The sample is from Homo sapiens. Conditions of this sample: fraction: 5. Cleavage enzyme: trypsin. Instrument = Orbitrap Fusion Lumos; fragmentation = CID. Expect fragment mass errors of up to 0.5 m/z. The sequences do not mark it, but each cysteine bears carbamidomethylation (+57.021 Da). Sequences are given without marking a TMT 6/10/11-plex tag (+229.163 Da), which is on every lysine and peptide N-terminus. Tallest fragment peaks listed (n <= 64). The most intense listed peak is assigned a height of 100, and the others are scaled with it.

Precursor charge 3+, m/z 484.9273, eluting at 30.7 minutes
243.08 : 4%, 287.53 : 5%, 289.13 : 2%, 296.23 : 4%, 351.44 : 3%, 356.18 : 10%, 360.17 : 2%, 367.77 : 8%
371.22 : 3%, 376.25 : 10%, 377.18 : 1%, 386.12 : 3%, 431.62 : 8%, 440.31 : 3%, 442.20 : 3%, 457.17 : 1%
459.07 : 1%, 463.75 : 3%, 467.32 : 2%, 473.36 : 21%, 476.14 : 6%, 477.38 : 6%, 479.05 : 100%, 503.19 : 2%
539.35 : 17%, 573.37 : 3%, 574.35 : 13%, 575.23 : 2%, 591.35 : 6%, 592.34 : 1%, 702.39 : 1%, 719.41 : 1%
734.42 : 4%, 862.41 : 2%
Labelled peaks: y1 376.25 | y2 477.38 | y3 591.35 | y3++ 296.23 | y4 719.41 | y4++ 360.17 | y5++ 440.31 | b2 503.19 | b3 574.35 | b4 734.42 | b4++ 367.77 | b5 862.41 | b7++ 539.35 | y3-H2O 573.37 | precursor-H2O+++ 479.05 | y1 iso1 377.18 | b3 iso1 575.23 | y3 iso1 592.34
Assignment: CIACQNTK, 99%
Elemental formula: C54[13C]8H107N15[15N]2O18S2
Theoretical neutral mass: 1451.7631 Da
Precursor mass error: -2.0 ppm
Share of listed intensity explained: 71%
Bonds covered: 6 of 7
Species: Homo sapiens
Precursor neutral mass: 1451.760 Da